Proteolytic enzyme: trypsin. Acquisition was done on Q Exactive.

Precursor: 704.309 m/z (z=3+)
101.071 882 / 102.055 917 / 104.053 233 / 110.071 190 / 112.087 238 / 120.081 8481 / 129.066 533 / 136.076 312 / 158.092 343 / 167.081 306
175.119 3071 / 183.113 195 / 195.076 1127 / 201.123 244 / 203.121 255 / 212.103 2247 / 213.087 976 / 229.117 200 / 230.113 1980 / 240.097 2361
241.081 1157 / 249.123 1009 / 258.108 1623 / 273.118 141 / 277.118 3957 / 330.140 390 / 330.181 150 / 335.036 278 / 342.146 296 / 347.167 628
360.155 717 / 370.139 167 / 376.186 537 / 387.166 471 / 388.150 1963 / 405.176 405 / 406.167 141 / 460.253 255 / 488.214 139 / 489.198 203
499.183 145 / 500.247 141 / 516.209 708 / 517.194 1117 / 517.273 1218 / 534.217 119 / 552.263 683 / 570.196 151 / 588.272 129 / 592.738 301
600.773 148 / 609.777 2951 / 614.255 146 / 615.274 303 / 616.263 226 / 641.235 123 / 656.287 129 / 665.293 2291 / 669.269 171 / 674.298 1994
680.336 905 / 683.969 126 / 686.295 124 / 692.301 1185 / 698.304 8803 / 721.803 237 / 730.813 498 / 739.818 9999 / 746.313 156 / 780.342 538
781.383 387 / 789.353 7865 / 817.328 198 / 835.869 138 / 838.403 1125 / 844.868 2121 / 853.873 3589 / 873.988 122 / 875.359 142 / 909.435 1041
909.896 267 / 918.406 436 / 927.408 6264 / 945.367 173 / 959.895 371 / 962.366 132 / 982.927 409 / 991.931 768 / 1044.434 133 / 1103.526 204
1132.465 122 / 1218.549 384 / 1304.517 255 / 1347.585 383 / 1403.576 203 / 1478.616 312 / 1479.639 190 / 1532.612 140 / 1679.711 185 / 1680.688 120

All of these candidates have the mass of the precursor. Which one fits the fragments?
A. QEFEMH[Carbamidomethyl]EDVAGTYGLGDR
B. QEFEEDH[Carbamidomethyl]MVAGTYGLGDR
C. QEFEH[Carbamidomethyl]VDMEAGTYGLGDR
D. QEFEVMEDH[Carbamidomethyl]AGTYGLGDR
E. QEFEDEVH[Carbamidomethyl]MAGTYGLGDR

Candidate D.

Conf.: high
Ion assignments: y(1) (175.119) | y(3) (347.167) | y(4) (460.253) | y(5) (517.273) | y(6) (680.336) | y(7) (781.383) | y(8) (838.403) | y(9) (909.435) | y(10) (1103.526) | y(10)^2+ (552.263) | y(11) (1218.549) | y(11)^2+ (609.777) | y(12) (1347.585) | y(12)^2+ (674.298) | y(13)^2+ (739.818) | y(14)^2+ (789.353) | y(15)^2+ (853.873) | y(16)^2+ (927.408) | y(17)^2+ (991.931) | b(2) (258.108) | b(3) (405.176) | b(4) (534.217) | y(1)-17 (158.092) | y(2)-17 (273.118) | y(3)-17 (330.140) | y(5)-17 (500.247) | y(11)-18^2+ (600.773) | y(12)-18^2+ (665.293) | y(13)-18^2+ (730.813) | y(14)-18^2+ (780.342) | y(15)-18^2+ (844.868) | y(16)-18^2+ (918.406) | y(17)-18^2+ (982.927) | b(2)-18 (240.097) | b(2)-17 (241.081) | b(3)-18 (387.166) | b(3)-17 (388.150) | b(4)-18 (516.209) | b(4)-17 (517.194) | b(5)-18 (615.274) | b(5)-17 (616.263) | b(6)-18 (746.313) | b(7)-18 (875.359) | b(9)-18^2+ (592.738) | b(14)-18^2+ (817.328) | b(17)-18^2+ (959.895) | a(1) (101.071) | a(2) (230.113) | precursor-18^3+ (698.304) | internal-AG (129.066) | internal-EV-28 (201.123) | internal-EV (229.117) | internal-EF-28 (249.123) | internal-EF (277.118) | internal-EVM-18 (342.146) | internal-EVM (360.155) | internal-FEV (376.186) | internal-EVME (489.198) | internal-MEDH[Carbamidomethyl] (570.196) | Imm-E (102.055) | Imm-M (104.053) | Imm-H (110.071) | Imm-R-17 (112.087) | Imm-F (120.081) | Imm-Y (136.076)